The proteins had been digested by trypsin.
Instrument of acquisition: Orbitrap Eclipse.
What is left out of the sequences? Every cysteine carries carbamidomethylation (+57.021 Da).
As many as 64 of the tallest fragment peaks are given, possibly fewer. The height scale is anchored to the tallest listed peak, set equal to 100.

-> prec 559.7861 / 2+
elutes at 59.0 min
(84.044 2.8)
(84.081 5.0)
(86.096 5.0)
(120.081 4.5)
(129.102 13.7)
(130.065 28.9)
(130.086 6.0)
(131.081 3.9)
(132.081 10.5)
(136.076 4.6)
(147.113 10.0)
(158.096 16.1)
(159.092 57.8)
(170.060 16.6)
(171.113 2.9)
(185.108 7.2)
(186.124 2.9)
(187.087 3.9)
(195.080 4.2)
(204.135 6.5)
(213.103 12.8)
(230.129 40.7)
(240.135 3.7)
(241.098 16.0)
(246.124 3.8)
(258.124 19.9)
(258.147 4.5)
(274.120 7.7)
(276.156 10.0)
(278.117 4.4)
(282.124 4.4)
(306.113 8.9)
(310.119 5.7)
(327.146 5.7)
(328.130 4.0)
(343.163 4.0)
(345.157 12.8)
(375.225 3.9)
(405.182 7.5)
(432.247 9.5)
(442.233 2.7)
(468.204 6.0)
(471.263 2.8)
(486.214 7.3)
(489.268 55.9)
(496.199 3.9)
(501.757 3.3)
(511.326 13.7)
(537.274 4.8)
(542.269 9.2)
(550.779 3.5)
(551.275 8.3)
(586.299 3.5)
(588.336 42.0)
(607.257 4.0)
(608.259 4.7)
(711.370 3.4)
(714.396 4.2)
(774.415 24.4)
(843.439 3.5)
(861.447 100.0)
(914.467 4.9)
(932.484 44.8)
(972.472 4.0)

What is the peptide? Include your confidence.
WASWVGGVEK (confident)

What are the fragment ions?
y(8) at 861.447, imm W at 159.092, y(5) at 489.268, y(9) at 932.484, y(6) at 588.336, a(2) at 230.129, y(7) at 774.415, b(2) at 258.124, y(1)-H2O at 129.102, b(3) at 345.157, y(1) at 147.113, y(2) at 276.156, y(4) at 432.247, prec-NH3^2 at 551.275, int(SW) at 274.120, y(1)-NH3 at 130.086, b(3)-H2O at 327.146, imm K-NH3 at 84.081, y(9)-H2O at 914.467, y(2)-H2O at 258.147, int(GGVE) at 343.163, y(3) at 375.225, int(SW-CO) at 246.124, y(8)-H2O at 843.439, prec-H2O^2 at 550.779, imm E-H2O at 84.044

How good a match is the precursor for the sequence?
The calculated value is m/z 559.7851, and the resulting error is +1.8 ppm.

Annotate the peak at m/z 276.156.
The signal at m/z 276.156 is annotated y(2): the last 2 residues (EK), charge 1+.